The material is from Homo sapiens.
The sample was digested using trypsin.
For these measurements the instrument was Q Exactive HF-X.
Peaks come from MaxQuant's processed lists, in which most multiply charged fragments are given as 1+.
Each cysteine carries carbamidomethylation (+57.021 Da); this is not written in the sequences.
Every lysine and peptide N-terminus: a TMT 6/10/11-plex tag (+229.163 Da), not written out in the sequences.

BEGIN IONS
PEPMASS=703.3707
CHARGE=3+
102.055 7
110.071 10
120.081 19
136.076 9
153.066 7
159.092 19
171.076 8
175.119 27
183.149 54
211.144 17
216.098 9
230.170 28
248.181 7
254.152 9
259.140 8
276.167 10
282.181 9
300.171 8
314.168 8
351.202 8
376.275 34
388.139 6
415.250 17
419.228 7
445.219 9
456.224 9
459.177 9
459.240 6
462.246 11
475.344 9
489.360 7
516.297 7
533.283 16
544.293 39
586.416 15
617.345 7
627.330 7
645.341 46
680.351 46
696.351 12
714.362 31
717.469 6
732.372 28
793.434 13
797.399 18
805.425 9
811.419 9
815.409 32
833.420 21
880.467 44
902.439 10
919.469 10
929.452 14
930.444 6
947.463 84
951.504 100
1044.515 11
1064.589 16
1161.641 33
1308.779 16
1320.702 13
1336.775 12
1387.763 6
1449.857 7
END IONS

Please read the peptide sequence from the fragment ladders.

The uncharged mass of the precursor at m/z 703.3707 (3+) is 2107.090 Da.

y ladder from the C-terminus, baseline water + proton = 19.018:
y1 175.119: +156.101 = R
y2 276.167: +101.048 = T
y3 462.246: +186.079 = W
y4 533.283: +71.037 = A
y5 680.351: +147.068 = F
y6 793.434: +113.083 = L/I
y7 880.467: +87.033 = S
y8 951.504: +71.037 = A
y9 1064.589: +113.085 = L/I
y10 1161.641: +97.052 = P
From the final y ion to the whole peptide (MH+): 946.46 = a gap of unknown composition

b series, reading in from the N-terminus, initial value a proton (1.007):
b2 415.250: +414.243 = a mass that would fit A + N, or G + Q, after taking off the terminal +229.16
b3 544.293: +129.043 = E
b4 645.341: +101.048 = T
b5 732.372: +87.031 = S
b6 833.420: +101.048 = T
b7 947.463: +114.043 = N
b8 1044.515: +97.052 = P

Putting the steps together: {414.243}ETSTNPLASLFAWTR. This is not a full sequence. I and L are not distinguished.

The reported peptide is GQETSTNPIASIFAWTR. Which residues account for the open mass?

Gap 414.243 -> [+229.1629]-GQ (414.243)
The whole peptide comes to 2107.090 Da, against 2107.090 measured.

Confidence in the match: high, 99%
Annotated peaks: 951.504 y8, 947.463 b7, 183.149 PI-CO internal, 645.341 b4, 680.351 y5, 880.467 y7, 544.293 b3, 1161.641 y10, 815.409 b6-H2O, 714.362 b5-H2O, 732.372 b5, 230.170 intact tag, 175.119 y1, 833.420 b6, 120.081 F immonium, 159.092 W immonium, 415.250 b2, 211.144 PI internal, 533.283 y4, 1064.589 y9, 929.452 b7-H2O, 793.434 y6, 1044.515 b8, 462.246 y3, 919.469 a7, 276.167 y2, 805.425 a6, 216.098 TN internal, 282.181 PIA internal, 445.219 y3-NH3, 259.140 y2-NH3, 102.055 E immonium, 516.297 a3, 627.330 b4-H2O, 419.228 ASIF internal, 617.345 a4, 930.444 b7-NH3